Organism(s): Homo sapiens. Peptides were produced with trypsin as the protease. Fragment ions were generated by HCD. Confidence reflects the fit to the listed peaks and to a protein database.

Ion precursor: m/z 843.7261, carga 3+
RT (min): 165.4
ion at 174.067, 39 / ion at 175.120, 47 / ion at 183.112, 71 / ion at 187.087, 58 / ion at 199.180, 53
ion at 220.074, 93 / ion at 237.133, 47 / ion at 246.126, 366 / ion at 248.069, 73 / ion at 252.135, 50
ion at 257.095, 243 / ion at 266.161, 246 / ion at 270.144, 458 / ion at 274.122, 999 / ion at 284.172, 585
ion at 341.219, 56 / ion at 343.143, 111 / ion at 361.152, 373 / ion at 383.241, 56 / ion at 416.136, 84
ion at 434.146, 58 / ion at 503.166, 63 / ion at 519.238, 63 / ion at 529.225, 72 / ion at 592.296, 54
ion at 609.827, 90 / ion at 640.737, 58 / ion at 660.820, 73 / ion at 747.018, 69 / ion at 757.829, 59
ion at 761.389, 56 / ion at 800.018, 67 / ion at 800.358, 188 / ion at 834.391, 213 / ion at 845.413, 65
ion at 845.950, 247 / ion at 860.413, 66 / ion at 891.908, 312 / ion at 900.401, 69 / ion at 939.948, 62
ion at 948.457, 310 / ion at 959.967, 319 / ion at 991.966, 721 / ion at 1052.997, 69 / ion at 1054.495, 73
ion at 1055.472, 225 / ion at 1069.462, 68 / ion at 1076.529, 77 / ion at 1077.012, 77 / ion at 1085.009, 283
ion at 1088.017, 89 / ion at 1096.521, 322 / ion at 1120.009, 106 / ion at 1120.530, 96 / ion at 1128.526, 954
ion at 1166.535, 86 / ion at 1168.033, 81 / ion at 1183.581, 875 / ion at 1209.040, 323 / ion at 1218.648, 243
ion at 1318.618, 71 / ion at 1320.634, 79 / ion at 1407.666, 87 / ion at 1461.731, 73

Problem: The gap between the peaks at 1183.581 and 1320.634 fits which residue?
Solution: The two peaks differ by 137.053; this matches histidine (H), residue mass 137.059.

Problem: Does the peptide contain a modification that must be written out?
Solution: Reportable modification: yes; carbamidomethylation on C2 and oxidation on M8.

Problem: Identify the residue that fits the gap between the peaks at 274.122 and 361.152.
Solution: Peak-to-peak difference 87.030; matches serine (S), residue mass 87.032.

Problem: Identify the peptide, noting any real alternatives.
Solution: IC(cam)SWSLDM(ox)LSHPQDSMELVHK (firm, 99%)

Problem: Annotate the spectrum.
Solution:
ion	m/z
internal C(cam)S-CO	220.074
internal VH	237.133
a2	246.126
internal C(cam)S	248.069
y2-H2O	266.161
b2	274.122
y2	284.172
b3-H2O	343.143
b3	361.152
y3	383.241
internal C(cam)SW-H2O	416.136
internal C(cam)SW	434.146
b4-H2O	529.225
y10(2+)	592.296
y11(2+)	660.820
y14(2+)	834.391
y15(2+)	891.908
y16-NH3(2+)	939.948
y16(2+)	948.457
y17-CH4SO(2+)	959.967
y17(2+)	991.966
y18(2+)	1085.009
y19-CH4SO(2+)	1096.521
y19-NH3(2+)	1120.009
y19(2+)	1128.526
y10-NH3	1166.535
y10	1183.581
y11	1320.634
y12	1407.666

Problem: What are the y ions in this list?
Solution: y2, y3, y10, y11, y12, y14, y15, y16, y17, y18 and y19.